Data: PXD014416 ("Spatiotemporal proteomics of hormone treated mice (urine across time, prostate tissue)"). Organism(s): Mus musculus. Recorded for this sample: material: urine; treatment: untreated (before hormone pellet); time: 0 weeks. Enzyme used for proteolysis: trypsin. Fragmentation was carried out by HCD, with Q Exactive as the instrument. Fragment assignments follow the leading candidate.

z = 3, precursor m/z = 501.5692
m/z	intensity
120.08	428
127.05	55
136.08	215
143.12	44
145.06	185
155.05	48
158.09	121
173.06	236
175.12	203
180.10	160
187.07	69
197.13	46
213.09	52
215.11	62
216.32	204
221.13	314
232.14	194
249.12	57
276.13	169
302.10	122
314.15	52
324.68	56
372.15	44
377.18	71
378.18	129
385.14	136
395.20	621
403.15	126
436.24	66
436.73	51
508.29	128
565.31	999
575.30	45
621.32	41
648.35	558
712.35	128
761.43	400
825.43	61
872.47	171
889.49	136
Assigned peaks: 175.12 y1, 232.14 y2, 395.20 y3, 508.29 y4, 565.31 y5, 712.35 y6, 825.43 y7, 173.06 b2, 302.10 b3, 403.15 b4, 158.09 y1-NH3, 215.11 y2-NH3, 378.18 y3-NH3, 648.35 y6-CH4SO, 761.43 y7-CH4SO, 889.49 y8-CH4SO, 155.05 b2-H2O, 385.14 b4-H2O, 145.06 a2, 187.07 int(GE), 221.13 int(TF-CO), 249.12 int(TF), 276.13 int(FQ), 377.18 int(TFQ), 120.08 imm(F), 136.08 imm(Y)
Interpretation: DGETFQLM[+15.9949]GLYGR, 99%
Modified residues: oxidation on M8
Elemental formula: C65H99N17O22S
Calculated mass: 1501.6871 Da
Explained intensity: 84%
Backbone bonds with an ion: 10 of 12
Neutral mass: 1501.686 Da